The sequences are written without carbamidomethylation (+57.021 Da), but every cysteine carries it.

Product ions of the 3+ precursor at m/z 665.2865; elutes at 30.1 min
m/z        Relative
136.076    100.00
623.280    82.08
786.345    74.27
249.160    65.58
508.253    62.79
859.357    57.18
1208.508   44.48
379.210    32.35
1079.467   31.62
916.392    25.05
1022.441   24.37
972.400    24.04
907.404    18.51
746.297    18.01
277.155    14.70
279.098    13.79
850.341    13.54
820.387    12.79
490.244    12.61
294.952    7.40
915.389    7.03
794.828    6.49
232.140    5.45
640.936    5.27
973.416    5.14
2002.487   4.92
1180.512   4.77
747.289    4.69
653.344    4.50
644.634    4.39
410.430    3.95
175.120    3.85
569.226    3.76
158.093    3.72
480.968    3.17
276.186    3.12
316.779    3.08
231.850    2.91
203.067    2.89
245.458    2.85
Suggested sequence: YIEREESDGEYDEFGR
Probability correct: 99%
Mods: none; Elemental formula: C85H120N22O34; Cleavages seen: 11 of 15; Source protein: Zinc finger Ran-binding domain-containing protein 2 (ZRANB2, O95218)
Assigned peaks: y1 (175.120), y2 (232.140), y3 (379.210), y4 (508.253), y5 (623.280), y6 (786.345), y7 (915.389), y8 (972.400), y13++ (794.828), y14++ (859.357), b2 (277.155), b6 (820.387), b8 (1022.441), b9 (1079.467), b10 (1208.508), y1-NH3 (158.093), y4-H2O (490.244), y14-H2O++ (850.341), a2 (249.160), a10 (1180.512), int. SD (203.067), int. YD (279.098), imm(Y) (136.076)

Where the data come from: Organism of origin: Homo sapiens. Fragmentation | HCD.